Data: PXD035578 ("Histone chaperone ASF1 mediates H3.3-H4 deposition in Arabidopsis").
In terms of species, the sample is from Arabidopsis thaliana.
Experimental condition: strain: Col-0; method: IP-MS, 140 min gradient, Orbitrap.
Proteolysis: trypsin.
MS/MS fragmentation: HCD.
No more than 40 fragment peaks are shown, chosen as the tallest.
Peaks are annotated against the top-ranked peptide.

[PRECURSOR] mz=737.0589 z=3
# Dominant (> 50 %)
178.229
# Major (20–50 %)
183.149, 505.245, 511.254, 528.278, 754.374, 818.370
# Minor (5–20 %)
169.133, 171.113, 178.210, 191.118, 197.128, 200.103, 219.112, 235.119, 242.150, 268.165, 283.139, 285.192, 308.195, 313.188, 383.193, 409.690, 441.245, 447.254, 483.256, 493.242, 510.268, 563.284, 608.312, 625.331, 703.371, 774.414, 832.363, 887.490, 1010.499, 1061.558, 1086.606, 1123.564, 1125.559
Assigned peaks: [(447.254, "y4"), (703.371, "y6"), (774.414, "y7"), (887.490, "y8"), (1086.606, "y10"), (219.112, "b2"), (1010.499, "b9"), (1123.564, "b10"), (191.118, "a2")]
Suggested sequence: FATDDPHILLAQIAQQTAQK
Posterior probability: 90%
Modified residues: none; Mass error: +0.4 ppm; Explained intensity: 13%; Backbone bonds with an ion: 7 of 19; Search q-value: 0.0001; Order taken from the database: F1-A2, T3-L9, A11-Q12, T17-K20